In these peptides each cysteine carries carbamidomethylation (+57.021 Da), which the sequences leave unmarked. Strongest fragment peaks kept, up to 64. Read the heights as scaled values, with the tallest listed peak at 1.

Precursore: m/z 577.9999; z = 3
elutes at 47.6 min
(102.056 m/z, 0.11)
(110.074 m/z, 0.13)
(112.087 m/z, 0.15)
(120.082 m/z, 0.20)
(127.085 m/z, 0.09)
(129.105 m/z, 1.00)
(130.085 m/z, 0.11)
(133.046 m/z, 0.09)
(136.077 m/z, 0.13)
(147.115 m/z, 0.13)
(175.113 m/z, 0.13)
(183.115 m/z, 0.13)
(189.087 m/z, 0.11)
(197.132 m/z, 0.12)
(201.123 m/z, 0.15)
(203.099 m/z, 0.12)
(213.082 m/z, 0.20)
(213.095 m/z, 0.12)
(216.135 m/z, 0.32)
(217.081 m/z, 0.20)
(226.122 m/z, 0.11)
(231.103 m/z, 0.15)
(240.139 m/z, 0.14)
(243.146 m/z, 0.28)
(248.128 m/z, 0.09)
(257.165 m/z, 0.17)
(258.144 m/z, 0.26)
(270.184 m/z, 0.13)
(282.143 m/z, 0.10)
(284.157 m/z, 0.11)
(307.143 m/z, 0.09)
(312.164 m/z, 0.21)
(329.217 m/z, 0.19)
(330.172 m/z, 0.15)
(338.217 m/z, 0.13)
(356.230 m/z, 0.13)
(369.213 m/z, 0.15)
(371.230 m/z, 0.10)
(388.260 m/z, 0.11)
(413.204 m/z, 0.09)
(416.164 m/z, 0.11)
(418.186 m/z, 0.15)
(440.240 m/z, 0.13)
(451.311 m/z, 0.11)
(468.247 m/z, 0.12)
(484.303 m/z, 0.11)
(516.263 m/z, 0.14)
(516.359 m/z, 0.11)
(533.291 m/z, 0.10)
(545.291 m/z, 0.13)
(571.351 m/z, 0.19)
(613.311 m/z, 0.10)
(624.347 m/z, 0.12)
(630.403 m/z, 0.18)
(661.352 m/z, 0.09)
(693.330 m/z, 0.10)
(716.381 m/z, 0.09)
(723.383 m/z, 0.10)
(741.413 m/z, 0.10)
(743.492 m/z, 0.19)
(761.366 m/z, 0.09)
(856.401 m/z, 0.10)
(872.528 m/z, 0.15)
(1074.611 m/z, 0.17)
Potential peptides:
* SKISELTTEINKLQK - 0.99
Mods: none
Calculated monoisotopic mass: 1730.9778 Da
Bonds covered: 10 of 14
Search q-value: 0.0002
Protein match: Intraflagellar transport protein 74 homolog (Ift74, Q8BKE9)
Residues: 103-117
Neutral mass: 1730.978 Da
Annotation:
(102.056 m/z, 0.11) = immonium E
(110.074 m/z, 0.13) = n/a
(112.087 m/z, 0.15) = n/a
(120.082 m/z, 0.20) = n/a
(127.085 m/z, 0.09) = n/a
(129.105 m/z, 1.00) = y1-H2O
(130.085 m/z, 0.11) = y1-NH3
(133.046 m/z, 0.09) = n/a
(136.077 m/z, 0.13) = n/a
(147.115 m/z, 0.13) = y1
(175.113 m/z, 0.13) = n/a
(183.115 m/z, 0.13) = n/a
(189.087 m/z, 0.11) = n/a
(197.132 m/z, 0.12) = n/a
(201.123 m/z, 0.15) = n/a
(203.099 m/z, 0.12) = n/a
(213.082 m/z, 0.20) = n/a
(213.095 m/z, 0.12) = n/a
(216.135 m/z, 0.32) = b2
(217.081 m/z, 0.20) = n/a
(226.122 m/z, 0.11) = n/a
(231.103 m/z, 0.15) = n/a
(240.139 m/z, 0.14) = n/a
(243.146 m/z, 0.28) = n/a
(248.128 m/z, 0.09) = n/a
(257.165 m/z, 0.17) = y2-H2O
(258.144 m/z, 0.26) = y2-NH3
(270.184 m/z, 0.13) = n/a
(282.143 m/z, 0.10) = n/a
(284.157 m/z, 0.11) = n/a
(307.143 m/z, 0.09) = n/a
(312.164 m/z, 0.21) = n/a
(329.217 m/z, 0.19) = b3
(330.172 m/z, 0.15) = int. ISE
(338.217 m/z, 0.13) = n/a
(356.230 m/z, 0.13) = n/a
(369.213 m/z, 0.15) = n/a
(371.230 m/z, 0.10) = y3-NH3
(388.260 m/z, 0.11) = y3
(413.204 m/z, 0.09) = n/a
(416.164 m/z, 0.11) = n/a
(418.186 m/z, 0.15) = n/a
(440.240 m/z, 0.13) = n/a
(451.311 m/z, 0.11) = n/a
(468.247 m/z, 0.12) = n/a
(484.303 m/z, 0.11) = n/a
(516.263 m/z, 0.14) = n/a
(516.359 m/z, 0.11) = y4
(533.291 m/z, 0.10) = n/a
(545.291 m/z, 0.13) = b5
(571.351 m/z, 0.19) = n/a
(613.311 m/z, 0.10) = n/a
(624.347 m/z, 0.12) = n/a
(630.403 m/z, 0.18) = y5
(661.352 m/z, 0.09) = n/a
(693.330 m/z, 0.10) = n/a
(716.381 m/z, 0.09) = n/a
(723.383 m/z, 0.10) = n/a
(741.413 m/z, 0.10) = b7-H2O
(743.492 m/z, 0.19) = y6
(761.366 m/z, 0.09) = n/a
(856.401 m/z, 0.10) = n/a
(872.528 m/z, 0.15) = y7
(1074.611 m/z, 0.17) = y9

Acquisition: The sample material stems from Mus musculus. Sample details: material: testis; genotype: pAcr-EGFP transgenic; extract: anti-GFP immunoprecipitation. Digestion was done with trypsin. The mass spectrometer used for acquisition was TripleTOF 5600.